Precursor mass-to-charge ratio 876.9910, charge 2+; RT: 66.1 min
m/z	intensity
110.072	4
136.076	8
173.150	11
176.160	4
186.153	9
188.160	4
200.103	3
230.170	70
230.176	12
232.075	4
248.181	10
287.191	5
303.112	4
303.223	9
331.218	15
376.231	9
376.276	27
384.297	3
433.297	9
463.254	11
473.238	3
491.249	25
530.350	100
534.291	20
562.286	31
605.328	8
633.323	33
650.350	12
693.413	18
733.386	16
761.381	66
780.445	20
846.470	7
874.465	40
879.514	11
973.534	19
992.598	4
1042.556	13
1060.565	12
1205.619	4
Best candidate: (tmt)-TC(cam)AAQLVSYPGK(tmt) - near certain, 99%
Modifications: a TMT 6/10/11-plex tag on the N-terminus, carbamidomethylation on C2 and a TMT 6/10/11-plex tag on K12 | Chemical formula: C72[13C]8H131N17[15N]2O22S | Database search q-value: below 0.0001 | Protein: Nuclear cap-binding protein subunit 1 (NCBP1, Q09161)
Ion assignments:
y3	530.35
intact tag	230.17
b5	761.38
b6	874.47
b4	633.32
b3	562.29
y1	376.28
b2	491.25
a3	534.29
y5	780.45
b7	973.53
y4	693.41
a5	733.39
b1	331.22
b8-18	1042.56
b8	1060.57
a2	463.25
y6	879.51
a1	303.22
y2	433.30
imm(Y)	136.08
a4	605.33
a6	846.47
int. C(cam)AA	303.11
int. C(cam)A	232.08
y7	992.60
b9-18	1205.62
b2-18	473.24
int. AQ	200.10

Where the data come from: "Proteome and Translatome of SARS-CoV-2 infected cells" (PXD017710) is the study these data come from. The origin of the sample is Homo sapiens. Recorded for this sample: run type: fraction series; material: cells; fraction: 6. Digested with trypsin. Measured on Q Exactive HF (HCD).